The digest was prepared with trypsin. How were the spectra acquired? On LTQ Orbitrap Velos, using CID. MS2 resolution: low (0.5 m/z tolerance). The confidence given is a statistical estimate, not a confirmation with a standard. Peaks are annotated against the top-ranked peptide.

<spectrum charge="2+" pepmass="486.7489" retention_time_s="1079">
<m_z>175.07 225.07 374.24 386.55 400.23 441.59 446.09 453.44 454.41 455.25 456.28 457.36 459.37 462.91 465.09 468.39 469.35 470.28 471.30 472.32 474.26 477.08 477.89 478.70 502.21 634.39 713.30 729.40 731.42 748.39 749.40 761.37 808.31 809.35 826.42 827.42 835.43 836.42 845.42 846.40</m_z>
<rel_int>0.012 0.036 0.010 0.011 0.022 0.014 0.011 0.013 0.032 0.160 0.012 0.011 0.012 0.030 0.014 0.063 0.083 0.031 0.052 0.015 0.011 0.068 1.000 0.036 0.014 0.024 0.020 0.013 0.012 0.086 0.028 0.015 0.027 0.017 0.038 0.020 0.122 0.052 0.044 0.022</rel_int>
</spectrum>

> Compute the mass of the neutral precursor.
The value is 971.483 Da, the product of (m/z − 1.00728) and 2.

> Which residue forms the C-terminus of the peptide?
K, lysine.

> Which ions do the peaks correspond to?
225.07 is b2 | 454.41 is y5-NH3 | 471.30 is y5 | 472.32 is y5 isotope | 477.89 is p-H2O²⁺ | 502.21 is b4 | 634.39 is y6 | 713.30 is b7 | 748.39 is y7 | 749.40 is y7 isotope | 808.31 is b8-H2O | 826.42 is b8 | 827.42 is b8 isotope | 835.43 is y8 | 836.42 is y8 isotope

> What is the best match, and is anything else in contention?
HSNYPGGLK
Probability: 99%